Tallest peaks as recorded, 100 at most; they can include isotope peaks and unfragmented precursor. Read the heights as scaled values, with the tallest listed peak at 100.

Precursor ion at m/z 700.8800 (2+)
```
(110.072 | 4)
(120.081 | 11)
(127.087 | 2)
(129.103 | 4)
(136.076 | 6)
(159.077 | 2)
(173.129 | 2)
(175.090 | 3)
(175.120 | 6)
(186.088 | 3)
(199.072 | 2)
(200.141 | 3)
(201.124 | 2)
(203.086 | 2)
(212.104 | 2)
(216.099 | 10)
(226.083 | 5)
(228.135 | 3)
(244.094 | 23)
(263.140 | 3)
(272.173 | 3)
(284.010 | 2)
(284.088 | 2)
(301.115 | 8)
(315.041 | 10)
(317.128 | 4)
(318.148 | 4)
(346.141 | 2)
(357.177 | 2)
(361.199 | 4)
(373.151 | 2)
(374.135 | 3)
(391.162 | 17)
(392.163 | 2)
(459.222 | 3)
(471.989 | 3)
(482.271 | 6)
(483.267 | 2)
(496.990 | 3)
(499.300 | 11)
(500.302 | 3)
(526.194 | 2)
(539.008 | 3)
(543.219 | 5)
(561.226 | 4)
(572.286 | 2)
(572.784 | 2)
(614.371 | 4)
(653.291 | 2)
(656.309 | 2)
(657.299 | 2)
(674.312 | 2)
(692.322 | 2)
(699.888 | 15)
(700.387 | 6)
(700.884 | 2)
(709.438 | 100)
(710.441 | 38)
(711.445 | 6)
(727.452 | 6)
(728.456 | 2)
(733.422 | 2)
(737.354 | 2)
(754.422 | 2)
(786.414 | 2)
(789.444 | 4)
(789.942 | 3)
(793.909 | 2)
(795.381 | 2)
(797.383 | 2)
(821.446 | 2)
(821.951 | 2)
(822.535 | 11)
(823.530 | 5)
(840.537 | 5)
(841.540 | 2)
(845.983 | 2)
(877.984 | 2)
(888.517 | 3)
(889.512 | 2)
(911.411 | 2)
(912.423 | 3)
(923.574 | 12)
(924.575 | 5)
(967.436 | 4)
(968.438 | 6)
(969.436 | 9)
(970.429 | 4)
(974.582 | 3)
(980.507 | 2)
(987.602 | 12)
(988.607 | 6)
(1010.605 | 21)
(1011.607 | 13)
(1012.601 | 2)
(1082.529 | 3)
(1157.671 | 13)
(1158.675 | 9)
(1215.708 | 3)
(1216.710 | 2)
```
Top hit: NEFSTLPLPNLR (confidence 0.99)
Calculated monoisotopic mass: 1399.7460 Da
Precursor error: -0.4 ppm
Intensity explained: 57%
From protein: Receptor tyrosine-protein kinase erbB-3 (ERBB3, P21860)
Observed mass: 1399.745 Da
Order taken from the database: N1-E2, T5-L6, P7-L8, P9-L11
Fragment annotation:
  120.081 imm(F)
  175.120 y1
  200.141 internal NL-CO
  212.104 internal PN
  216.099 a2
  226.083 b2-H2O
  228.135 internal NL
  244.094 b2
  373.151 b3-H2O
  374.135 b3-NH3
  391.162 b3
  392.163 b3 13C
  482.271 y4-NH3
  499.300 y4
  500.302 y4 13C
  561.226 b5-H2O
  674.312 b6-H2O
  692.322 b6
  700.884 precursor^2
  709.438 y6
  710.441 y6 13C
  711.445 y6 13C2
  923.574 y8
  924.575 y8 13C
  1010.605 y9
  1011.607 y9 13C
  1012.601 y9 13C2
  1157.671 y10
  1158.675 y10 13C

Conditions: Organism: Homo sapiens. Fragmentation type: HCD.